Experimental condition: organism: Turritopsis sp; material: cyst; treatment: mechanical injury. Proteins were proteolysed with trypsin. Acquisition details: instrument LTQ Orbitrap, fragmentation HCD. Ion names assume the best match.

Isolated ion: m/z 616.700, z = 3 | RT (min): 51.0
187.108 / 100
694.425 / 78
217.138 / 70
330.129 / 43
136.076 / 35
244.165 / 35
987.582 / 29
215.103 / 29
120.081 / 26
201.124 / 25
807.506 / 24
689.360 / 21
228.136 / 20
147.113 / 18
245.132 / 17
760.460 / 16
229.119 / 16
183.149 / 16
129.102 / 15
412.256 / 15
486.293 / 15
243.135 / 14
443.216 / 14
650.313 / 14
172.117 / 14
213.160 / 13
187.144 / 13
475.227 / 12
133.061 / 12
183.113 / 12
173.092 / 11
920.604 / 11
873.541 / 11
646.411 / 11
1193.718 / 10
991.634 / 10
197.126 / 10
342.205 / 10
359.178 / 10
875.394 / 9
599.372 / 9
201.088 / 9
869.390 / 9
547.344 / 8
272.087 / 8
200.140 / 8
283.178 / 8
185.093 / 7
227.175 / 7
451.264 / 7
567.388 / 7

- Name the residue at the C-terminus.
  K, lysine.

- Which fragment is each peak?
  147.11,y1
244.17,y2
412.26,y4
694.43,y7
807.51,y8
920.60,y9
991.63,y10
1193.72,y12
215.10,b2
330.13,b3
129.10,y1-H2O
187.11,a2
283.18,internal PGK
451.26,internal PGKPA

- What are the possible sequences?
  1. DVDVIITTALIPGKPAPK [98%]

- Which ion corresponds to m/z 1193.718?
  That peak, m/z 1193.718, is y12: the last 12 residues (TTALIPGKPAPK), charge 1+.

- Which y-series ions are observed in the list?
  y1, y2, y4, y7, y8, y9, y10 and y12.

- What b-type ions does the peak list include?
  b2 and b3.